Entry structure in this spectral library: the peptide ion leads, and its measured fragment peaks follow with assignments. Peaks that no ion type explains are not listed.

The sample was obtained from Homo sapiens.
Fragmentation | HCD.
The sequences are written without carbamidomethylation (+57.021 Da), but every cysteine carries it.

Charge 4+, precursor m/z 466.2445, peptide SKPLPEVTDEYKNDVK
129.102	100	y1-H2O+
130.086	26	y1-NH3+
136.075	28	imm. Y
147.113	42	y1+
198.124	8	b2-H2O+
199.108	18	b2-NH3+
216.134	18	b2+
246.181	61	y2+
296.162	6	b3-NH3+
313.187	9	b3+
326.169	9	PEV internal
329.147	7	NDV internal
346.124	15	TDE internal
358.172	10	KND internal
408.262	9	b4-H2O+
409.244	29	b4-NH3+
426.270	24	b4+
437.241	7	PLPE internal
475.249	16	y4+
505.747	7	y8++
556.265	22	y9++
603.345	14	y5+
605.807	8	y10++
652.364	16	b6+
Assignment confidence: almost certain

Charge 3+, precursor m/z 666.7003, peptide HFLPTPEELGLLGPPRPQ
110.072	3	imm. H
127.087	2	GP-CO internal
143.118	2	LG-CO internal
147.077	1	y1+
155.082	2	GP internal
171.113	3	LG internal
199.108	4	PT internal
227.103	8	y2-NH3+
244.129	8	y2+
254.162	3	PR internal
257.140	2	a2+
285.135	11	b2+
297.672	14	y5++
338.135	2	PEE-H2O internal
338.184	2	b6-H2O++
351.214	6	PPR internal
356.146	14	PEE internal
380.207	13	b3-H2O+
398.219	9	b3+
400.231	4	y3+
402.706	1	b7-H2O++
408.236	8	GPPR internal
411.711	2	b7++
467.227	3	b8-H2O++
469.230	3	PEEL internal
476.233	5	b8++
480.255	2	y4-NH3+
497.284	18	y4+
526.251	4	PEELG internal
532.775	2	b9++
552.281	2	b10-H2O++
554.245	1	PTPEE internal
561.286	5	b10++
568.325	1	a5+
577.311	5	y5-NH3+
578.310	12	b5-H2O+
594.337	68	y5+
596.322	17	b5+
634.332	5	y6-NH3+
639.338	1	PEELGL internal
651.358	100	y6+
764.442	16	y7+
822.415	5	b7+
877.531	2	y8+
923.462	2	a8+
933.446	3	b8-H2O+
951.458	17	b8+
1093.571	1	a10+
1103.554	3	b10-H2O+
1121.564	20	b10+
1234.649	5	b11+
Assignment confidence: almost certain

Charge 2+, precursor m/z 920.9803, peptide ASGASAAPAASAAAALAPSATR
141.102	4	AP-CO internal
159.077	5	b2+
169.098	6	AP internal
175.119	12	y1+
185.093	5	PS internal
198.087	9	b3-H2O+
212.103	7	ASA-H2O internal
216.097	10	b3+
230.113	7	ASA internal
240.134	10	AAP internal
256.129	5	APS internal
269.124	8	b4-H2O+
287.135	10	b4+
301.151	5	ASAA internal
327.167	8	SAAP internal
356.155	14	b5-H2O+
417.210	4	y4-NH3+
427.192	27	b6-H2O+
445.205	13	b6+
469.240	5	PAASAA internal
498.231	14	b7-H2O+
516.239	9	b7+
531.288	24	y5+
602.327	14	y6+
715.413	9	y7+
786.443	13	y8+
857.477	13	y9+
928.522	11	y10+
999.562	8	y11+
1086.588	18	y12+
1157.633	9	y13+
1228.648	5	y14+
1325.716	100	y15+
1396.761	14	y16+
Assignment confidence: almost certain

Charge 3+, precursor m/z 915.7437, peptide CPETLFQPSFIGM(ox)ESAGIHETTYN
101.071	14	imm. Q
102.055	9	imm. E
110.072	13	imm. H
120.081	100	imm. F
133.061	71	y1+
136.076	96	imm. Y
167.081	19	PS-H2O internal
185.093	13	PS internal
197.128	9	TL-H2O internal
199.107	8	PE-CO internal
205.064	11	GM(ox) internal
215.139	18	TL internal
227.102	16	PE internal
237.124	14	TY-CO internal
265.119	10	TY internal
276.134	9	FQ internal
279.098	10	y2-NH3+
296.124	31	y2+
334.108	12	GM(ox)E internal
387.131	11	b3+
488.177	13	b4+
583.251	12	b5-H2O+
601.264	27	b5+
748.333	25	b6+
764.321	24	y6+
876.392	66	b7+
934.427	17	y8+
935.419	18	y17++
1005.465	15	y9+
1042.469	17	b9-H2O+
1060.475	10	b9+
1092.491	14	y10+
1207.553	18	b10+
1221.537	10	y11+
1320.637	10	b11+
1321.630	13	b11+ 13C
1425.599	18	y13+
Assignment confidence: almost certain